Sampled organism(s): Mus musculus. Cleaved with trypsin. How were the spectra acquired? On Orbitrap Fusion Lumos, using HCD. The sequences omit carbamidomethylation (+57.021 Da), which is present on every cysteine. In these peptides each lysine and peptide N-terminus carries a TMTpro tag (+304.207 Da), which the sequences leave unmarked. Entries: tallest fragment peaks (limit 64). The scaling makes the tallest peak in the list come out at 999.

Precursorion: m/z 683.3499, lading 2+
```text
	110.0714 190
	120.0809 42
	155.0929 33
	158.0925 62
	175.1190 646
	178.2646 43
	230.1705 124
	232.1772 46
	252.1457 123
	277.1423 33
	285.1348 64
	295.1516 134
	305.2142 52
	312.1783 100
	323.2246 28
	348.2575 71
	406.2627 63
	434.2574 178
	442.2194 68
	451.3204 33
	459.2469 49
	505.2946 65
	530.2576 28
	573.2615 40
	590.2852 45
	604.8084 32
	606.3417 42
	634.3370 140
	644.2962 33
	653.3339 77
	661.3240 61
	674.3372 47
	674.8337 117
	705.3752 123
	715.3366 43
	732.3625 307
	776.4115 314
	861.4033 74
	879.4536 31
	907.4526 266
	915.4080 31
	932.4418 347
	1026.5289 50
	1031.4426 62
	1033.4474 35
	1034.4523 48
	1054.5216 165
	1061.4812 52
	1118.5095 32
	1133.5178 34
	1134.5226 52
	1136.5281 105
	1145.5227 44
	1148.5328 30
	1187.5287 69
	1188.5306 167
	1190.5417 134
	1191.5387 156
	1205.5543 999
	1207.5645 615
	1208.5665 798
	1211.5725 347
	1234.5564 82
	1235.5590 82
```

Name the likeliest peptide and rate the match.
EAEAAMFHR
P(correct): 0.99
Also possible: nothing close

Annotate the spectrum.
H immonium 110.0714
F immonium 120.0809
y1-NH3+ 158.0925
y1+ 175.1190
int. FH 285.1348
y2-NH3+ 295.1516
whole tag 305.2142
y2+ 312.1783
a1+ 406.2627
b1+ 434.2574
y3-NH3+ 442.2194
y3+ 459.2469
b2+ 505.2946
y4-NH3+ 573.2615
y4+ 590.2852
a3+ 606.3417
b3+ 634.3370
y5-NH3+ 644.2962
y5+ 661.3240
prec-NH3++ 674.8337
b4+ 705.3752
y6-NH3+ 715.3366
y6+ 732.3625
b5+ 776.4115
y7+ 861.4033
a6+ 879.4536
b6+ 907.4526
y8-NH3+ 915.4080
y8+ 932.4418
a7+ 1026.5289
b7+ 1054.5216

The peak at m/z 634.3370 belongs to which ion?
Peak at m/z 634.3370, assigned b3+: the first 3 residues (EAE), charge 1+.